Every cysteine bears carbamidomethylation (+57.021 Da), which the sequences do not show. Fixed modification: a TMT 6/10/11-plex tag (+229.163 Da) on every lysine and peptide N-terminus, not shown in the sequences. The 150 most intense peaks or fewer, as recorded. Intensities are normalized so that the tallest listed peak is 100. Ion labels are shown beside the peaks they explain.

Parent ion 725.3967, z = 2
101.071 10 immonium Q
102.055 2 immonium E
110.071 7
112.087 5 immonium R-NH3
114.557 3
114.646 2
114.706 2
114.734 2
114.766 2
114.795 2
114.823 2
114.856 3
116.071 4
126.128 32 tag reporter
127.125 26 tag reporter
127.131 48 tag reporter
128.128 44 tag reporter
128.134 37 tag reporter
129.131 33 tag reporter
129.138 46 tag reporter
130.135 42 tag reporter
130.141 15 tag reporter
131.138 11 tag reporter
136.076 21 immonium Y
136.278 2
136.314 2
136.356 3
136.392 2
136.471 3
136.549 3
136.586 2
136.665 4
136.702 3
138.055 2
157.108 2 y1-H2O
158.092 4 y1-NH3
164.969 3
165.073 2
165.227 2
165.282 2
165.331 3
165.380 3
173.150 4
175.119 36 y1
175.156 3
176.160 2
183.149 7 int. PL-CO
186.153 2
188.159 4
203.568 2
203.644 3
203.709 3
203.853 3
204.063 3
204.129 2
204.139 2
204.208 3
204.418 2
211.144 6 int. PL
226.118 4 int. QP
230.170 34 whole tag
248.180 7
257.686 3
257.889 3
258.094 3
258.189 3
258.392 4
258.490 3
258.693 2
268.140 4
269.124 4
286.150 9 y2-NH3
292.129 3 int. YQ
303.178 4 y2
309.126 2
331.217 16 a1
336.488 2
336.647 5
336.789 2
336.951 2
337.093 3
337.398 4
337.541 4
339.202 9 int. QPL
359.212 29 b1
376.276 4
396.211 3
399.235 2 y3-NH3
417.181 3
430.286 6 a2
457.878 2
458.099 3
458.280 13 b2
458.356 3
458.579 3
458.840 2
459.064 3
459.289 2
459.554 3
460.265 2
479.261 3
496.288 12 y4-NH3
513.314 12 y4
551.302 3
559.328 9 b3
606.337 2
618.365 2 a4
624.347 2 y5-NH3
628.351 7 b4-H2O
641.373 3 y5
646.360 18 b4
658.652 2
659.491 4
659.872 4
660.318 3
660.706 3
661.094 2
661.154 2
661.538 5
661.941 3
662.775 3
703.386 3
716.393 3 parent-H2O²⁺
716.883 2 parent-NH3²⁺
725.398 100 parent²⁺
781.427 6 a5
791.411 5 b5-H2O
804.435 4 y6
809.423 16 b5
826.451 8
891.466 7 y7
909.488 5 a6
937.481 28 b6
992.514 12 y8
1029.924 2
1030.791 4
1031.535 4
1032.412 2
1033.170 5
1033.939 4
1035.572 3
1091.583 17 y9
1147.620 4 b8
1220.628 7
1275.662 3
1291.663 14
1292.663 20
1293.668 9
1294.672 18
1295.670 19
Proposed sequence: EVTSYQPLQR
ID confidence: confident, 99%
Calculated monoisotopic mass: 1448.7826 Da
Matched intensity: 70%
Cleavages seen: 8 of 9
Organism: Mus musculus
Measured neutral mass: 1448.779 Da

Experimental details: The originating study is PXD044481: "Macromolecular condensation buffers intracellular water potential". The material is from Mus musculus. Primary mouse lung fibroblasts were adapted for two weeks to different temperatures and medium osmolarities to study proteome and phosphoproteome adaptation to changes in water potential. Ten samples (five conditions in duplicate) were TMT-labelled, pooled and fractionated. Experimental condition: material: primary lung fibroblasts; tmt channels: control, hypoosmotic, hyperosmotic, low temperature, high temperature (duplicates) mixed in one run. Proteolytic enzyme: trypsin. The spectra come from Q Exactive, and fragmentation was by HCD.